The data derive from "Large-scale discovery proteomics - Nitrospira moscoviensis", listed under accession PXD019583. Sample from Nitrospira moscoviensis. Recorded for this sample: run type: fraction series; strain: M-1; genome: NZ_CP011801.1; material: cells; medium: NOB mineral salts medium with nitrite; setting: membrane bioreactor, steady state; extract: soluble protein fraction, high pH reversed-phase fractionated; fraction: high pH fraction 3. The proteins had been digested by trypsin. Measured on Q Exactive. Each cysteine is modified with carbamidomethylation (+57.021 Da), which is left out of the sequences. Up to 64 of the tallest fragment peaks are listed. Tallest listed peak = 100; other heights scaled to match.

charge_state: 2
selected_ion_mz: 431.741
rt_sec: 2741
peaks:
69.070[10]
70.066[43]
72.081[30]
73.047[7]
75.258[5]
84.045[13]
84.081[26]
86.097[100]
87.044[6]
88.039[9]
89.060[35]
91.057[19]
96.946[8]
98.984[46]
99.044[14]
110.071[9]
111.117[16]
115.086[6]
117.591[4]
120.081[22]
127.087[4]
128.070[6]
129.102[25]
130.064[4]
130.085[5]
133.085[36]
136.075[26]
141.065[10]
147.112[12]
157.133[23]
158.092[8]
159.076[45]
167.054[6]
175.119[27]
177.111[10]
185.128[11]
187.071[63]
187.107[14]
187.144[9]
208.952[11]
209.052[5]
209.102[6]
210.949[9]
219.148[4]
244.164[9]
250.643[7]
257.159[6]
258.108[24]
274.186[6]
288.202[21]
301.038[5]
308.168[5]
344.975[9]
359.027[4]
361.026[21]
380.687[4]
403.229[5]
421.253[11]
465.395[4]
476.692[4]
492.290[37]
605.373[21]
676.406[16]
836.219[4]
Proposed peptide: DAALAFVR 99%
Modified residues: none; Molecular formula: C39H63N11O11; Monoisotopic mass: 861.4709 Da; Share of listed intensity explained: 45%; Backbone bonds with an ion: 6 of 7; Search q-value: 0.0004; Source protein: Peptidase M24 (NITMOv2_0188, A0A0K2G6Q5); Precursor neutral mass: 861.467 Da
Identified fragments: 175.119 is y1, 274.186 is y2, 421.253 is y3, 492.290 is y4, 605.373 is y5, 676.406 is y6, 187.071 is b2, 258.108 is b3, 158.092 is y1-17, 257.159 is y2-17, 88.039 is a1, 159.076 is a2, 157.133 is int. AL-28, 185.128 is int. AL, 403.229 is int. ALAF, 72.081 is immonium V, 86.097 is immonium L/I, 120.081 is immonium F